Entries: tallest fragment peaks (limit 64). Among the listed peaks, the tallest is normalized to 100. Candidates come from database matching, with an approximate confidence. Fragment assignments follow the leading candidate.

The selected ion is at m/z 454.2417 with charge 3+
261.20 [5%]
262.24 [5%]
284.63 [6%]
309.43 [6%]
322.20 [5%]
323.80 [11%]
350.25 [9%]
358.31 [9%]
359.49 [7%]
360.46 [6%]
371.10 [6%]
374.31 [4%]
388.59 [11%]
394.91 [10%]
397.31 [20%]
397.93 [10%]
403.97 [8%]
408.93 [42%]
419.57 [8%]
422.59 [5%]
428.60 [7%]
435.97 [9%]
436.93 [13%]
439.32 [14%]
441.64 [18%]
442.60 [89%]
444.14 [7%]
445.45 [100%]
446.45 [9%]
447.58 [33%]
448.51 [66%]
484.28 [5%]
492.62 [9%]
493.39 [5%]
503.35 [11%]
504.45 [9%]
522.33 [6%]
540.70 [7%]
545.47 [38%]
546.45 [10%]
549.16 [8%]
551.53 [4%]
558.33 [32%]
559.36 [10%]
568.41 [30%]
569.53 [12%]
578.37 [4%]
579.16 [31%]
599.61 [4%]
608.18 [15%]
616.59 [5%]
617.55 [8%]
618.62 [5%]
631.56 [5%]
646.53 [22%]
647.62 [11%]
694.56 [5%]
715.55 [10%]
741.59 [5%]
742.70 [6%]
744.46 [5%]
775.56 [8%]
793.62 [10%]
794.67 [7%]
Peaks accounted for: 323.80 y6^2, 358.31 b6^2, 397.31 y7^2, 408.93 b7^2, 439.32 b4, 448.51 prec-18^3, 545.47 y5, 546.45 y5+i, 551.53 b10^2, 568.41 b5, 569.53 b5+i, 608.18 b11^2, 646.53 y6, 647.62 y6+i, 715.55 b6, 775.56 y7-18, 793.62 y7
Peptide call: HTTVEFTGEVLK
How sure: secure, 99%
Chemical formula: C61H97N15O20
Error: -0.1 ppm
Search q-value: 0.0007
Observed mass: 1359.703 Da
Stretches of unproven order: H1-V4, G8-V10

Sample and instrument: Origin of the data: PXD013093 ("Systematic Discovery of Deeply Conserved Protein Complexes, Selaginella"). The origin of the sample is Selaginella moellendorffii. Sample conditions: run type: fraction series; material: green tissue; extract: native protein extract, size exclusion chromatography; fraction: SEC fraction 12. Digestion was done with trypsin. The spectra were recorded on Orbitrap Fusion Lumos. Fragment m/z values are accurate only to about 0.5.